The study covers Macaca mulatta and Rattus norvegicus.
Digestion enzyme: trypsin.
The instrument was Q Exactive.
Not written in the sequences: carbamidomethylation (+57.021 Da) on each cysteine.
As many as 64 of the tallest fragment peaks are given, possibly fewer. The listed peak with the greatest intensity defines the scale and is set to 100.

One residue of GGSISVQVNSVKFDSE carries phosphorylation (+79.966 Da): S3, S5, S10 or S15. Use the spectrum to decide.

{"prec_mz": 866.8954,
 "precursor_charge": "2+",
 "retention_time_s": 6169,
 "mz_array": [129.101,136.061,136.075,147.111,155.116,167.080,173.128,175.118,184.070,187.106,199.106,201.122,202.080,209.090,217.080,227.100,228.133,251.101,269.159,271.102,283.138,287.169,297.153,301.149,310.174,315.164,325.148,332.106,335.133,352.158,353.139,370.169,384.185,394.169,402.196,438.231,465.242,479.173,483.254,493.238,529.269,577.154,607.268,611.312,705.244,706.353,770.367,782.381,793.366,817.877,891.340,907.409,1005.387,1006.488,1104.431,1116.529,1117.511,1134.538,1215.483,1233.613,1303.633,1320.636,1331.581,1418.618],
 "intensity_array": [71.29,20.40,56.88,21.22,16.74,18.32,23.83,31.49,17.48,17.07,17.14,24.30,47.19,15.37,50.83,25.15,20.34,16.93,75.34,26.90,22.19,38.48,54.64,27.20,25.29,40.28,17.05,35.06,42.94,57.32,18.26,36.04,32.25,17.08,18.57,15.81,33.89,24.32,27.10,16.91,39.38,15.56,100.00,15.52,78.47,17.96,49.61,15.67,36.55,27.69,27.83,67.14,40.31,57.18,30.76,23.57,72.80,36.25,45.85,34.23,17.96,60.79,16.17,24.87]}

When tested against y4+ at 577.154 and y5+ at 705.244, the placement at S15 holds and the placement at S10 does not. Ion evidence (y5+ at 705.244, y7+ at 891.340 and y8+ at 1005.387) fits S15, not S5. Judged by b3+ at 202.080, y5+ at 705.244 and y8+ at 1005.387, the fit is to S15 and not to S3. The modification is placed on S15, which gives GGSISVQVNSVKFDS[Phospho]E.

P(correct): 99%
Fragment matches: internal SI-CO = 173.128, b3-H2O+ = 184.070, internal SV = 187.106, internal SI = 201.122, b3+ = 202.080, y2-H3PO4+ = 217.080, internal VQ = 228.133, internal VNS-H2O = 283.138, a4+ = 287.169, b4-H2O+ = 297.153, internal VNS = 301.149, b4+ = 315.164, y3-H3PO4+ = 332.106, b5-H2O+ = 384.185, b5+ = 402.196, y4-H3PO4+ = 479.173, b6-H2O+ = 483.254, y4+ = 577.154, y5-H3PO4+ = 607.268, b7-H2O+ = 611.312, y5+ = 705.244, b15++ = 793.366, y7+ = 891.340, y8-H3PO4+ = 907.409, y8+ = 1005.387, y9-H3PO4+ = 1006.488, y10-H3PO4+ = 1134.538, y10-NH3+ = 1215.483, y11-H3PO4+ = 1233.613, y12-H3PO4+ = 1320.636, y11+ = 1331.581, y12+ = 1418.618